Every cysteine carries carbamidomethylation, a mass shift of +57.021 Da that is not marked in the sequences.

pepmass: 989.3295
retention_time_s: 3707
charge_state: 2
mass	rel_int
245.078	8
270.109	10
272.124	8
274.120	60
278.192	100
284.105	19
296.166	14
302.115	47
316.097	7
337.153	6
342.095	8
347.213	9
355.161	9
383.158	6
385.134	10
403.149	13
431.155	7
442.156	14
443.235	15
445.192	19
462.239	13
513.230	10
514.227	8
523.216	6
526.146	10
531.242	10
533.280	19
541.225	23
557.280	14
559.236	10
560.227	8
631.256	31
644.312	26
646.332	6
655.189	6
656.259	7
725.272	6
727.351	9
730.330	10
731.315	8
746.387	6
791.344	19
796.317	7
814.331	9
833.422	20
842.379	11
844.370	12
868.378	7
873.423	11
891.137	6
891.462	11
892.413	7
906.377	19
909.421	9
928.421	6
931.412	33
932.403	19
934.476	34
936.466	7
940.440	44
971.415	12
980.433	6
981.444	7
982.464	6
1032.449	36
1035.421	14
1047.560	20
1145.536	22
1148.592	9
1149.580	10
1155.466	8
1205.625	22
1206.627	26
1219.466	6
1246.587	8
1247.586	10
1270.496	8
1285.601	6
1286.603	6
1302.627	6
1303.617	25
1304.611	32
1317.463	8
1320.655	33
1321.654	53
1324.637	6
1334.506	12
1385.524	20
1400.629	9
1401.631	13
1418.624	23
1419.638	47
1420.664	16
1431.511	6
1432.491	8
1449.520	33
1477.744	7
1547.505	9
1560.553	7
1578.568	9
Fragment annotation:
  296.166 y2+
  443.235 y3+
  557.280 y4+
  644.312 y5+
  791.344 y6+
  906.377 y7+
  1035.421 y8+
  1317.463 y10+
  1432.491 y11+
  1547.505 y12+
  302.115 b2+
  431.155 b3+
  727.351 y6-CH4SO+
  842.379 y7-CH4SO+
  971.415 y8-CH4SO+
  1219.466 y10-H3PO4+
  1334.506 y11-H3PO4+
  1449.520 y12-H3PO4+
  725.272 y12-H3PO4++
  1578.568 y13-H3PO4+
  284.105 b2-H2O+
  274.120 a2+
Likeliest peptide: DWEDDS[Phospho]DEDM[Oxidation]SNFDR[Label:13C(6)] (prob. 0.99)
Modified residues: phosphorylation on S6, oxidation on M10 and a heavy SILAC label on R15
Chemical formula: C69[13C]6H103N20O39PS
Precursor mass error: +4.7 ppm
Matched intensity: 24%
Protein: Prostaglandin E synthase 3 (PTGES3, Q15185)
Position in protein: 108-122
Organism: Homo sapiens
Residues the ladder does not order: D1-W2, S6-D7, D14-R15

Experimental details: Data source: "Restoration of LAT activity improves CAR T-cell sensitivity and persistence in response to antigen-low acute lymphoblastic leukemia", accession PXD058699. The specimen is from Homo sapiens. Sample conditions: strain: Jurkat (CD22BBz CAR clone) co-incubated with NALM6; material: cells; time: 15 min co-incubation; extract: phosphopeptides (TiO2 and Fe-NTA enrichment); fraction: high pH fraction 6. The sample was digested using trypsin. The instrument was Q Exactive HF-X, and the fragmentation method was HCD.